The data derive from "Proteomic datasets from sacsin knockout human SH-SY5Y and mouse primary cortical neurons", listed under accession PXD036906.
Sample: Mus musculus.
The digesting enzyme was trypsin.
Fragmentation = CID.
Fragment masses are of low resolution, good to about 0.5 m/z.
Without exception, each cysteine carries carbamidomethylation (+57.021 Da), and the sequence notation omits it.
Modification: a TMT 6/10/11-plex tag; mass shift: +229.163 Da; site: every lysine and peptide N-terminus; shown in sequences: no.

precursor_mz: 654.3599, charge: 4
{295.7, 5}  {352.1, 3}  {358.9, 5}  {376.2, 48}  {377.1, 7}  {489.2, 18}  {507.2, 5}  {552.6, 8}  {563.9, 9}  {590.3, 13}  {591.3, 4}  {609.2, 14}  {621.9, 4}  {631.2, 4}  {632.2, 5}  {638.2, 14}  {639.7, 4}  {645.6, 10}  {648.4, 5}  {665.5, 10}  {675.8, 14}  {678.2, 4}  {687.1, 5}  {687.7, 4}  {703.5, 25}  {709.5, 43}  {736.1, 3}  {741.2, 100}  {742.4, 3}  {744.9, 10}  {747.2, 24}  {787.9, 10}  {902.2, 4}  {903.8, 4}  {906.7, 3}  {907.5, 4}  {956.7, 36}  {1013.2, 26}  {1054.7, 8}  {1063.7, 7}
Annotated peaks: y3^2 295.7; y1 376.2; y1 iso1 377.1; y2 489.2; b7^2 563.9; y3 590.3; y3 iso1 591.3; y4 703.5; y11^2 744.9; b14^2 956.7; b15^2 or b6 1013.2; b16^2 1063.7
Leading candidate: YYTIENLDPSSHYVITLK
Chance of being right: 99%
Other possibilities: none close
Modified residues: only the fixed ones; Chemical formula: C116[13C]8H190N24[15N]2O35; Calculated mass: 2613.4096 Da; Protein match: Neogenin (Neo1, P97798); Protein positions: 824-841; Neutral mass: 2613.410 Da; Stretches of unproven order: Y1-L7, D8-V14